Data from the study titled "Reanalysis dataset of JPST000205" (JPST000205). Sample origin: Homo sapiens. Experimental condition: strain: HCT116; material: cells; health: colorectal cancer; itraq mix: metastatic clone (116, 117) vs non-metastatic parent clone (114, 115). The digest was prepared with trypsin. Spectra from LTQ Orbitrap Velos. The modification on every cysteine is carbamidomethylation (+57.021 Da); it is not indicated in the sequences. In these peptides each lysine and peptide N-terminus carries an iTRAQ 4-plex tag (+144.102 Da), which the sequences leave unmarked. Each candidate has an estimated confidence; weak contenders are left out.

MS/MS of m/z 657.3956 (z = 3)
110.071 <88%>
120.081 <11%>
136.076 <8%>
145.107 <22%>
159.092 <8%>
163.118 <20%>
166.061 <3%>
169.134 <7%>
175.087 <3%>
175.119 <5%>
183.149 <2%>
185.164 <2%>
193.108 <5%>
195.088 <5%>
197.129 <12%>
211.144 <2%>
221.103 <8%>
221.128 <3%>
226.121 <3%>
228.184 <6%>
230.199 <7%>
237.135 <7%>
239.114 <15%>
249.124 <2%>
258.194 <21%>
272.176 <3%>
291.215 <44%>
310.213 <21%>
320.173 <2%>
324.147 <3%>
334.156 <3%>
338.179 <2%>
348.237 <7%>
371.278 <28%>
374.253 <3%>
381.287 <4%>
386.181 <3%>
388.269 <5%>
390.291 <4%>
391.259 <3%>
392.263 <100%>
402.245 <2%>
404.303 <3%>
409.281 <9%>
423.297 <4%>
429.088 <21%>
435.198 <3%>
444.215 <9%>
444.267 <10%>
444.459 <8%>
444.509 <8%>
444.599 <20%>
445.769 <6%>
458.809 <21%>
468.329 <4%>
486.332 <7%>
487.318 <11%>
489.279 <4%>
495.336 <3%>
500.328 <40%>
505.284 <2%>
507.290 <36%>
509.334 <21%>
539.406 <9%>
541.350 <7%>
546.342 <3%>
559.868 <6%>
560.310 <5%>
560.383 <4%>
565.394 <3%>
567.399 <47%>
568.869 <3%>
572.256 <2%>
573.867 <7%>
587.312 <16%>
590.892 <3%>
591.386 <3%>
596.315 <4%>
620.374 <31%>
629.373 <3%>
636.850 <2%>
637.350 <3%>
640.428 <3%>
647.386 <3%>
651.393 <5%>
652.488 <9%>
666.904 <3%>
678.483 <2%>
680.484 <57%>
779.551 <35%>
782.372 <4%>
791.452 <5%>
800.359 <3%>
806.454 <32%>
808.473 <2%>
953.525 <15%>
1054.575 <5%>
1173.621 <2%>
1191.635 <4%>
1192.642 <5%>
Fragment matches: y2 392.263, imm H 110.071, b5 680.484, b4 567.399, y1 291.215, b8-18^2 500.328, y3 507.290, b6 779.551, y5 806.454, y4 620.374, b2 371.278, intact tag 145.107, b1 258.194, b7^2 458.809, internal LPV 310.213, b8^2 509.334, y8-18^2 587.312, internal HT 239.114, y6 953.525, internal PV 197.129, imm F 120.081, internal PVLV 409.281, a4 539.406, a5 652.488, imm W 159.092, internal HT-18 221.103, a1 230.199, internal VH 237.135, internal PV-28 169.134, b9-18^2 573.867, y8+i 1192.642, y7 1054.575, p-18^3 651.393, y12-18^2 791.452, y8 1191.635, y3-18 489.279, y8^2 596.315, b3 468.329, internal LPVL 423.297, internal TF-28 221.128, y9-18^2+i 637.350, internal PVLVHT 647.386, internal FW 334.156, y2-18 374.253, internal PVLVH 546.342, internal TFW 435.198, b10-18^2 666.904, internal HTF 386.181, internal VHT 338.179, internal VHT-18 320.173, y9-18^2 636.850, y8-18 1173.621, internal LP 211.144, internal LP-28 183.149, internal HTFW 572.256, internal TF 249.124
Assignment: LLPVLVHTFWIDTK
Certainty: 99%
Modifications: only the fixed ones
Monoisotopic mass: 1969.1644 Da
Precursor error: +0.3 ppm
Bond coverage: 13 of 13
Source protein: Metaxin-1 (MTX1, Q13505)
Residues: 253-266
Observed mass: 1969.165 Da